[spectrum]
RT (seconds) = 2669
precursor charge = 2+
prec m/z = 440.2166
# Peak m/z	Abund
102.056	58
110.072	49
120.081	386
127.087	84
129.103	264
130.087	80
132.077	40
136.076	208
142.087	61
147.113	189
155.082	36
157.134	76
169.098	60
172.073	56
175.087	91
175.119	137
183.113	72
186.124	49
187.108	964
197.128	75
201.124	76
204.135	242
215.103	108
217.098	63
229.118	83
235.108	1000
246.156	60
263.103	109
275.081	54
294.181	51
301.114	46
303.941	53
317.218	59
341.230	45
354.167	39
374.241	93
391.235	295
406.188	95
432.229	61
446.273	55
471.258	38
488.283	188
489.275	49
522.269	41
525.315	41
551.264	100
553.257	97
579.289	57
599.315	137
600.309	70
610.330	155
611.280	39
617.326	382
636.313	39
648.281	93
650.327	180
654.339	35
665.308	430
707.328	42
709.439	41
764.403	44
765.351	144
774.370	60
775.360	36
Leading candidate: DFENGIGK - secure
Modified residues: none | Elemental formula: C38H58N10O14 | Precursor mass error: +6.0 ppm | Matched intensity: 53% | Bonds covered: 6 of 7 | From protein: Carnitine O-palmitoyltransferase 2, mitochondrial (Cpt2, P52825) | Stretches of unproven order: D1-F2
Peak annotations: 102.056: immonium E | 120.081: immonium F | 129.103: y1-H2O+ | 130.087: y1-NH3+ | 147.113: y1+ | 172.073: int NG | 186.124: y2-H2O+ | 187.108: y2-NH3+ | 204.135: y2+ | 235.108: a2+ | 263.103: b2+ | 301.114: int ENG | 317.218: y3+ | 374.241: y4+ | 471.258: y5-NH3+ | 488.283: y5+ | 599.315: y6-H2O+ | 617.326: y6+

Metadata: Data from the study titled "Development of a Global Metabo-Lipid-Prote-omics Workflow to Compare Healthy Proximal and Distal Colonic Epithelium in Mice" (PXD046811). The biological source of the sample is Mus musculus. Experimental condition: genotype: wild type; health: healthy. Proteolytic enzyme: trypsin. Fragment spectra were generated by HCD and measured on Q Exactive HF-X.